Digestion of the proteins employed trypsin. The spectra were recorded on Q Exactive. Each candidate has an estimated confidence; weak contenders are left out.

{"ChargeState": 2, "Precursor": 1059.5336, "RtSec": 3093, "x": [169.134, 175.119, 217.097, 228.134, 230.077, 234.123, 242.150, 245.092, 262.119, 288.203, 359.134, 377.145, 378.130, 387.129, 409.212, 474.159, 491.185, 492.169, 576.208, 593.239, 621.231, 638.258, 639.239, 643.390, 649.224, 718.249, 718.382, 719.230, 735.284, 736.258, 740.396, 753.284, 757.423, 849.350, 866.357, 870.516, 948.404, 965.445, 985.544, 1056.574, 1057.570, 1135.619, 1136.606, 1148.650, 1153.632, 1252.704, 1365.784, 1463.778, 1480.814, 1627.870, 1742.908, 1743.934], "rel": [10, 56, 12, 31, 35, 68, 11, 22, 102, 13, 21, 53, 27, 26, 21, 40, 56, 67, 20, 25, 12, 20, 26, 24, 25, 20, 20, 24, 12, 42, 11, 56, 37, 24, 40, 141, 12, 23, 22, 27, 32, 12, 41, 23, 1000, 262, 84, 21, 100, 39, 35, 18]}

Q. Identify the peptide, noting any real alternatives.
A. NFNDFDIVPADLNGQAVLR
How sure: near certain

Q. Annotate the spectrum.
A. y1 175.119 | int. LN 228.134 | int. ND 230.077 | a2 234.123 | b2-NH3 245.092 | b2 262.119 | y2 288.203 | b3-NH3 359.134 | int. FND 377.145 | int. DFD 378.130 | b4-NH3 474.159 | b4 491.185 | int. NDFD 492.169 | b5-NH3 621.231 | b5 638.258 | y6 643.390 | b6-NH3 736.258 | b6 753.284 | b7-NH3 849.350 | y8 870.516 | b8-NH3 948.404 | b8 965.445 | y9 985.544 | y10 1056.574 | y10 M+1 1057.570 | y11-H2O 1135.619 | y11-NH3 1136.606 | y11 1153.632 | y12 1252.704 | y13 1365.784 | y14-NH3 1463.778 | y14 1480.814 | y15 1627.870 | y16 1742.908

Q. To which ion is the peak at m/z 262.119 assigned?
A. m/z 262.119: b2, the first 2 residues (NF), charge 1+.